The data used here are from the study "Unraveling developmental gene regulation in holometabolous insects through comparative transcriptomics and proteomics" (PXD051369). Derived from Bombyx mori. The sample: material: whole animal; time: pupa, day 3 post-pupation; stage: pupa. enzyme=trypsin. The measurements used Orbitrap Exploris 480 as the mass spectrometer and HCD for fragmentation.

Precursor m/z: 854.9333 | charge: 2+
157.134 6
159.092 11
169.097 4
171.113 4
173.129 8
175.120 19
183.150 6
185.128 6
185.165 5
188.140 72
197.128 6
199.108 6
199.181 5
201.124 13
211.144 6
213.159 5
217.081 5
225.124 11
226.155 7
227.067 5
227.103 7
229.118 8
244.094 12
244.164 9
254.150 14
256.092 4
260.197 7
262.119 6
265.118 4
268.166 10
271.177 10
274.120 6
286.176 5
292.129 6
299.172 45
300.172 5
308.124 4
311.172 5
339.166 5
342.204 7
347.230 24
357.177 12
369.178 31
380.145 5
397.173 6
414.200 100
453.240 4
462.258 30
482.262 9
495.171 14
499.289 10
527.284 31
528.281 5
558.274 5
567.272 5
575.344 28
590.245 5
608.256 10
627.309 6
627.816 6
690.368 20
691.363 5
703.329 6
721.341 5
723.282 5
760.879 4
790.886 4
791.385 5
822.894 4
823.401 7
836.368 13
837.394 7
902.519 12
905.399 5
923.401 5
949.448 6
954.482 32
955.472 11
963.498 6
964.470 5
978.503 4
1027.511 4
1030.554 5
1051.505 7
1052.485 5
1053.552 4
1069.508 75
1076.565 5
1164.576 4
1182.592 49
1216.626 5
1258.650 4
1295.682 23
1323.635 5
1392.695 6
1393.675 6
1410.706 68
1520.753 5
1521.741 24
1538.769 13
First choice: [Carbamidomethyl]-IQDLIDTYDIDSLK
Conf.: more likely than not, 75%
Peaks accounted for:
- 171.113: b1
- 173.129: SL-28 internal
- 201.124: SL internal
- 217.081: DT internal
- 229.118: DL internal
- 244.094: QD internal
- 260.197: y2
- 265.118: TY internal
- 271.177: a2
- 299.172: b2
- 342.204: DLI internal
- 347.230: y3
- 357.177: QDL internal
- 380.145: DTY internal
- 397.173: b3-17
- 414.200: b3
- 462.258: y4
- 495.171: DTYD internal
- 499.289: a4
- 527.284: b4
- 575.344: y5
- 690.368: y6
- 760.879: y13-18^2
- 954.482: y8
- 1051.505: y9-18
- 1052.485: y9-17
- 1069.508: y9
- 1164.576: y10-18
- 1182.592: y10
- 1295.682: y11
- 1392.695: y12-18
- 1393.675: y12-17
- 1410.706: y12
- 1520.753: y13-18
- 1521.741: y13-17
- 1538.769: y13